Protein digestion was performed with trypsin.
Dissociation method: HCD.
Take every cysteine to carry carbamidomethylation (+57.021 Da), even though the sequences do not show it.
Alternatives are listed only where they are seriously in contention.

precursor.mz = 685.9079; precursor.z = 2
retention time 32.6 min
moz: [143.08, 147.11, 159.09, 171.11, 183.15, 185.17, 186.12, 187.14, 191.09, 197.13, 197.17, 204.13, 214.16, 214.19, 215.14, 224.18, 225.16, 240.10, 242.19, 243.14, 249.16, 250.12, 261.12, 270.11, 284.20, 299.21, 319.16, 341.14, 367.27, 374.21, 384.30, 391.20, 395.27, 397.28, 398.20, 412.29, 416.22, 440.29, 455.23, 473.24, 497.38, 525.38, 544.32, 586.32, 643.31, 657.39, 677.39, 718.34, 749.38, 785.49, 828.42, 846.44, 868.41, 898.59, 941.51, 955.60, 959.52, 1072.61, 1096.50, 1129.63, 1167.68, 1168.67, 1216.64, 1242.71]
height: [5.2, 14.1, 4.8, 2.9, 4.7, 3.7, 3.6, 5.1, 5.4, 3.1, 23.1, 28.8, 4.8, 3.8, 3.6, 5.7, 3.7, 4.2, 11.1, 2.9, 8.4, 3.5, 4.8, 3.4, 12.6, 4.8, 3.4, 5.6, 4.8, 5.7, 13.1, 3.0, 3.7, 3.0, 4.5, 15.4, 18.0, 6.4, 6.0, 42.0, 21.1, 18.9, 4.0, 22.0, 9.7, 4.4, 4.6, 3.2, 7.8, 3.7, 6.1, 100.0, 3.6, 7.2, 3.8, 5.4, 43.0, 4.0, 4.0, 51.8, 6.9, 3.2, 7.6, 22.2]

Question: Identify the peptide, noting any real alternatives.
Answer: KLGILPYLGPDGK
Assignment confidence: 0.99
Close rivals: -

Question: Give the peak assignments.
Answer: y1 at 147.11 | LG internal at 171.11 | y2-H2O at 186.12 | y2 at 204.13 | a2 at 214.19 | b2-H2O at 224.18 | b2-NH3 at 225.16 | b2 at 242.19 | PY internal at 261.12 | GPD internal at 270.11 | LGI internal at 284.20 | b3 at 299.21 | y3 at 319.16 | LPY internal at 374.21 | a4 at 384.30 | b4-NH3 at 395.27 | LGIL internal at 397.28 | y4-H2O at 398.20 | b4 at 412.29 | y4 at 416.22 | y5-H2O at 455.23 | y5 at 473.24 | a5 at 497.38 | b5 at 525.38 | y6 at 586.32 | PYLGPD internal at 643.31 | precursor-NH3++ at 677.39 | b7 at 785.49 | y8-H2O at 828.42 | y8 at 846.44 | y9-H2O at 941.51 | b9 at 955.60 | y9 at 959.52 | y10 at 1072.61 | y11 at 1129.63 | b11 at 1167.68 | y12 at 1242.71

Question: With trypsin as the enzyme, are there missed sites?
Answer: 1; cleavage was missed after K1.

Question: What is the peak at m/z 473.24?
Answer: The signal at m/z 473.24 corresponds to y5, namely the last 5 residues (GPDGK), charge 1+.

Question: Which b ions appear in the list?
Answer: b2, b3, b4, b5, b7, b9 and b11.